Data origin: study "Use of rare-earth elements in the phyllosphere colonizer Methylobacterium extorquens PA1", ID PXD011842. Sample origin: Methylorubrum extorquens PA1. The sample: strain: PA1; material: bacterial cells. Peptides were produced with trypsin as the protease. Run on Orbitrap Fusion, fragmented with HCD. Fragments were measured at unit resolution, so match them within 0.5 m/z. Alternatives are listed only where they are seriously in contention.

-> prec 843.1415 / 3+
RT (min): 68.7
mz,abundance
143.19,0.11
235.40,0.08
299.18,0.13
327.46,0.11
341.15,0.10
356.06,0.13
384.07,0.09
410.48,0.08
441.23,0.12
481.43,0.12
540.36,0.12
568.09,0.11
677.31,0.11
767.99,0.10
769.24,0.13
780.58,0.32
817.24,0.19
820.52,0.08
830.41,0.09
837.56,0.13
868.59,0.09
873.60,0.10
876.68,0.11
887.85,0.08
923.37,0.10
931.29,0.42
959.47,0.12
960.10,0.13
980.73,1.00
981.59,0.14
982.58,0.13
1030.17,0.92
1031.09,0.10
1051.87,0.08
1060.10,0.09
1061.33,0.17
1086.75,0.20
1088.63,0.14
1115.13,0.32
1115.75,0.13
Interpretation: GIQGLVVSNTTIARPTSLVESSVAK - 0.90
Calculated mass: 2526.4017 Da
Mass error: +0.4 ppm
Intensity explained: 51%
Bonds covered: 7 of 24
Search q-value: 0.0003
Order not fixed by the main ion series: G1-Q3, T10-K25
Labelled peaks:
mz,ion
235.40,b5++
299.18,b3 or y3-H2O
356.06,b4
441.23,a5
568.09,b6
830.41,y16++
887.85,y17++
931.29,y18++
980.73,y19++
1030.17,y20++
1086.75,y21++
1115.13,y22++